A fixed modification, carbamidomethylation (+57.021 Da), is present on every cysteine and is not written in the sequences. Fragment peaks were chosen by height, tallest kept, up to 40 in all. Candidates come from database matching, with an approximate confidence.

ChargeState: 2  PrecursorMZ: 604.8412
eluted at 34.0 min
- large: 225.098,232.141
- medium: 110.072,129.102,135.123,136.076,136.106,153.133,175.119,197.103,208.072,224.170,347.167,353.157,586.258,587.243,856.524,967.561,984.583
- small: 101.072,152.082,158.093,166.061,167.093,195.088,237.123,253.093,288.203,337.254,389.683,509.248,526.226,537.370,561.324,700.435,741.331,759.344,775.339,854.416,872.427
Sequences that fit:
1. SHQGVYSLLAK[Label:13C(6)] - high, 99%
Modified residues: a heavy SILAC label on K11
Molecular formula: C48[13C]6H87N15O16
Precursor error: +1.8 ppm
Intensity explained: 57%
Bonds covered: 9 of 10
Precursor neutral mass: 1207.668 Da
Peak assignments:
m/z 225.10: b2
m/z 110.07: immonium H
m/z 224.17: y2
m/z 135.12: y1-H2O
m/z 136.08: immonium Y
m/z 153.13: y1
m/z 856.52: y8
m/z 197.10: a2
m/z 353.16: b3
m/z 984.58: y9
m/z 967.56: y9-NH3
m/z 136.11: y1-NH3
m/z 337.25: y3
m/z 561.32: y10(2+)
m/z 700.44: y6
m/z 872.43: b8
m/z 101.07: immonium Q
m/z 509.25: b5
m/z 854.42: b8-H2O
m/z 537.37: y5
m/z 741.33: b7-H2O
m/z 759.34: b7

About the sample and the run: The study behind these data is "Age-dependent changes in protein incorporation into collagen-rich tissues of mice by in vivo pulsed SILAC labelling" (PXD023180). The specimen is from Mus musculus. Sample conditions: treatment: pulsed SILAC heavy lysine diet. Peptides were generated by digestion with trypsin. Acquired with HCD fragmentation.